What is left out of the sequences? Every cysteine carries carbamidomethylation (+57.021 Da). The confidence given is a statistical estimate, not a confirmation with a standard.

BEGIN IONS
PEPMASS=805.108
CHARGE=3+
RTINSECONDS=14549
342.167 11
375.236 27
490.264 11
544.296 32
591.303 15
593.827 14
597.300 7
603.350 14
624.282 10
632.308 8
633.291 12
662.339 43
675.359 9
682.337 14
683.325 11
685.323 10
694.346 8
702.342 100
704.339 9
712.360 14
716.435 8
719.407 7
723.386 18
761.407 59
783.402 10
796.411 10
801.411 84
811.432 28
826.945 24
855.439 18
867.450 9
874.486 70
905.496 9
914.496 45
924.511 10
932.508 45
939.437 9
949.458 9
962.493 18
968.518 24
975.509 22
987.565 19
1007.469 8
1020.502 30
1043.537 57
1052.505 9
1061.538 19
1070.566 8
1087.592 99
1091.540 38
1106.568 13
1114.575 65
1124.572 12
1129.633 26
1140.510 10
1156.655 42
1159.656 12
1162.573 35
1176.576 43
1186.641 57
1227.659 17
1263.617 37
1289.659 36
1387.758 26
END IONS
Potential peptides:
- YLVKPAQATDVLAEIVPDDIRS, probability 0.90
Elemental formula: C108H177N27O35
Theoretical neutral mass: 2412.2900 Da
Matched intensity: 32%
Residues whose order the peaks leave open: Y1-D10, P17-D18, I20-S22
Identified fragments: 375.24 y3; 490.26 y4; 544.30 b10++; 593.83 b11++; 597.30 int(PDDIR); 702.34 y6; 783.40 y7-H2O; 801.41 y7; 914.50 y8; 1043.54 y9; 1114.58 y10; 1186.64 b11; 1227.66 y11
Looks chimeric with: NSADTASLHQDLATLLVAEDSIK, 3+, precursor 804.75. Ions: 591.30 y5; 662.34 y6; 761.41 y7; 874.49 y8; 1159.66 y11

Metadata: Species listed for the study: Homo sapiens and Toxoplasma gondii RH. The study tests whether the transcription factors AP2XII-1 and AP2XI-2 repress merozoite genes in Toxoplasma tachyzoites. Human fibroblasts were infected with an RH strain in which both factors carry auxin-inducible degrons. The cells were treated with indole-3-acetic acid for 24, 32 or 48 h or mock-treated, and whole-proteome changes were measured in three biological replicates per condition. Sample conditions: strain: RH AP2XII-1 mAID / AP2XI-2 mAID; material: infected human foreskin fibroblast cells; genotype: AP2XII-1 and AP2XI-2 conditional double knockdown (auxin-inducible degron); treatment: indole-3-acetic acid (AP2 depletion); time: 48 h; medium: DMEM with 10% fetal bovine serum. The protease used was trypsin. MS used: Q Exactive HF.